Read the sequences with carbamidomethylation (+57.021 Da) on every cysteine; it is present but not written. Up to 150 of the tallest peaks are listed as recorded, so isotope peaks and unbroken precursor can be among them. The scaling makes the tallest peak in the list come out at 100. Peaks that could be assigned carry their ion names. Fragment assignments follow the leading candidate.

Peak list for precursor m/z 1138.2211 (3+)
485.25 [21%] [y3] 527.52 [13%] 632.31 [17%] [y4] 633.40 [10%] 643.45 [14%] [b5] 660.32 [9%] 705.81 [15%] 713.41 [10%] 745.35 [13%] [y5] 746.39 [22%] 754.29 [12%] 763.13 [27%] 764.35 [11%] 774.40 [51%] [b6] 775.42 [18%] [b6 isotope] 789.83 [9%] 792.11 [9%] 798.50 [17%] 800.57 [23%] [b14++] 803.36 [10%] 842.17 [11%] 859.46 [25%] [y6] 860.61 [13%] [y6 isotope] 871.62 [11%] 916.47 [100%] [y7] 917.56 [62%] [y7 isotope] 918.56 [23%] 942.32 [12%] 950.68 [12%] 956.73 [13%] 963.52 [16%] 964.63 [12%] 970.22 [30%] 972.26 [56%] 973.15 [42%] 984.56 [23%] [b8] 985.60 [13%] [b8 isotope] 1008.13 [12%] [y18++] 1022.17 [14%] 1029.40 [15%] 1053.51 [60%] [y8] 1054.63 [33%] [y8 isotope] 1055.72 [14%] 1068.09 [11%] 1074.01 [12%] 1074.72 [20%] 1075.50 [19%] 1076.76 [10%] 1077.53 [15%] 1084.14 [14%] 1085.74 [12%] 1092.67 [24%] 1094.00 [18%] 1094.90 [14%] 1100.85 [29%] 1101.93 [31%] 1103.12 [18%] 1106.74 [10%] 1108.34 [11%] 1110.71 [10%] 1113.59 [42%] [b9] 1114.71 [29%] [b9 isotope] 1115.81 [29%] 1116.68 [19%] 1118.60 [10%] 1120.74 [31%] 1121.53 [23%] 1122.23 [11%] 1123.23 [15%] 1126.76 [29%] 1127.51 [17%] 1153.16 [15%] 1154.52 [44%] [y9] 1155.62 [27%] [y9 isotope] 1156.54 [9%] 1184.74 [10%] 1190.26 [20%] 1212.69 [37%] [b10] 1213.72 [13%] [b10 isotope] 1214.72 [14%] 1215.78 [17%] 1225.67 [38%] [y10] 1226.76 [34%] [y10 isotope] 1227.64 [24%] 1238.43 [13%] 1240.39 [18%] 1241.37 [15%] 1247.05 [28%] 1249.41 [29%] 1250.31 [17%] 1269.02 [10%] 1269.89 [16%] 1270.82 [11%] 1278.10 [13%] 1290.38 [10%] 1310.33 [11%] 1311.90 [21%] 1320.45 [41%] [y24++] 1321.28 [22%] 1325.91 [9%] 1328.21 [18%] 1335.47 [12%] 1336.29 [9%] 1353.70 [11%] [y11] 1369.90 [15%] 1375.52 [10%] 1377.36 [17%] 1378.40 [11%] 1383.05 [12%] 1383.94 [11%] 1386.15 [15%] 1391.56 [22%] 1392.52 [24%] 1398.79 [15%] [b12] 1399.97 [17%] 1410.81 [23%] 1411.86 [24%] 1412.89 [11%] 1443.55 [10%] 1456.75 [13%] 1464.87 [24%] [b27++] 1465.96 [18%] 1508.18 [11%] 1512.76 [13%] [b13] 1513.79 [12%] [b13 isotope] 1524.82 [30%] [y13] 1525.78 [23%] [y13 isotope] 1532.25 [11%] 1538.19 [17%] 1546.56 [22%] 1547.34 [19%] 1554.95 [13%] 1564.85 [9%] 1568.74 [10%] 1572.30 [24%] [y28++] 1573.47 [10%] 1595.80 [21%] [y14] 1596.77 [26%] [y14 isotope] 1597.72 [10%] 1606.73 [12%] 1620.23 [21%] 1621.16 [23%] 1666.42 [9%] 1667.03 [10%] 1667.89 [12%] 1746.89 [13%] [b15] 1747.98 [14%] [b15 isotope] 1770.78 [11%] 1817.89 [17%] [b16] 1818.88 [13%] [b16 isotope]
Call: IRELMMPLEVGENSFAANGQATHGNLFYFR
Match confidence: 99%
Modifications: none
Formula: C152H230N42O44S2
Monoisotopic mass: 3411.6493 Da
Share of listed intensity explained: 37%
Precursor neutral mass: 3411.641 Da

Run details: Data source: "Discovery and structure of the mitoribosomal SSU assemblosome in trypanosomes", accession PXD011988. organism=Trypanosoma brucei brucei TREU927. Proteolysis: trypsin. The mass spectrometer used for acquisition was LTQ Orbitrap Elite. Expect fragment mass errors of up to 0.5 m/z.